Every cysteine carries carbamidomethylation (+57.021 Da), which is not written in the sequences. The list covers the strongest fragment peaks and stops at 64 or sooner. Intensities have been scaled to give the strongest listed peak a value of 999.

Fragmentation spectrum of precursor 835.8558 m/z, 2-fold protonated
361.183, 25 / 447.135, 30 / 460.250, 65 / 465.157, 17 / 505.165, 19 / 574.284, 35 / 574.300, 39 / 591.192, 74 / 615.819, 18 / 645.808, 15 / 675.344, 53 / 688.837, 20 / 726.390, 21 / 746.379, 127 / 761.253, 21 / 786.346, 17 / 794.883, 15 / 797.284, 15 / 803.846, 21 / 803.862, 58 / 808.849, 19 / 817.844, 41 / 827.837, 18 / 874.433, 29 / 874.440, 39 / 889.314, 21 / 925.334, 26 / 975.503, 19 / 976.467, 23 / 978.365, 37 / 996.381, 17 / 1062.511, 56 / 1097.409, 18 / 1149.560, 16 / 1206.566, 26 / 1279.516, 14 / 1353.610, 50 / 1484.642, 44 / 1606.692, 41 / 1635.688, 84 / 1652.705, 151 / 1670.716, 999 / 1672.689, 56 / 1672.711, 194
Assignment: EGMM[Oxidation]GSSTQATNVDAR, probability 0.90
Mods: oxidation on M4
Cleavages seen: 12 of 15
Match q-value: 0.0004
Annotation:
y(3)	361.183
b(4)-H2O	447.135
y(4)	460.250
y(5)	574.300
b(6)-H2O	591.192
y(6)	675.344
y(7)	746.379
b(8)	797.284
parent-CH4SO^2	803.862
y(8)	874.440
b(9)	925.334
y(9)	975.503
b(10)-H2O	978.365
b(10)	996.381
y(10)	1062.511
b(11)	1097.409
y(11)	1149.560
y(12)	1206.566
y(13)	1353.610
y(14)	1484.642
parent	1670.716

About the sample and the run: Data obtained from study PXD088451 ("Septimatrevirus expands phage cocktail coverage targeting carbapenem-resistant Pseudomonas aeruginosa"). enzyme=trypsin. MS/MS acquired on timsTOF HT.